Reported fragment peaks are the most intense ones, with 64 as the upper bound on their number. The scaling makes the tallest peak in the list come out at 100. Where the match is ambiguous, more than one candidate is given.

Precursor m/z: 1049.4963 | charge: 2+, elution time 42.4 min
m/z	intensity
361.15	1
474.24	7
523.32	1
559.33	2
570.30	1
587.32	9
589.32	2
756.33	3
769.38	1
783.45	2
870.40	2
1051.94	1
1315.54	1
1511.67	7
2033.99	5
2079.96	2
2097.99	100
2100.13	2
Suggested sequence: NVM(+15.99)LLPVGSADDGAHSQNEK [probable, 90%]
Modified residues: oxidation on M3
Chemical formula: C86H140N26O33S
Error: -0.8 ppm
Intensity explained: 90%
Protein: Cytosolic non-specific dipeptidase (CNDP2, Q96KP4)
Precursor neutral mass: 2096.978 Da
Stretches of unproven order: N1-M3, P6-V7, G8-D12, G13-K20
Identified fragments:
361.15	1	b3
474.24	7	b4
523.32	1	b5-CH4SO
559.33	2	?
570.30	1	b5-NH3
587.32	9	b5
589.32	2	?
756.33	3	y15^2
769.38	1	?
783.45	2	b7
870.40	2	y8
1051.94	1	?
1315.54	1	y13
1511.67	7	y15
2033.99	5	?
2079.96	2	?
2097.99	100	p
2100.13	2	?

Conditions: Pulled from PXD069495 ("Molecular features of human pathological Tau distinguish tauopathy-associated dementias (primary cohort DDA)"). Source organism: Homo sapiens. The sample: material: cerebral cortex; clinical group: chronic traumatic encephalopathy; extract: sarkosyl-insoluble fraction. Peptides were produced with trypsin as the protease. Mass spectrometer: timsTOF Pro.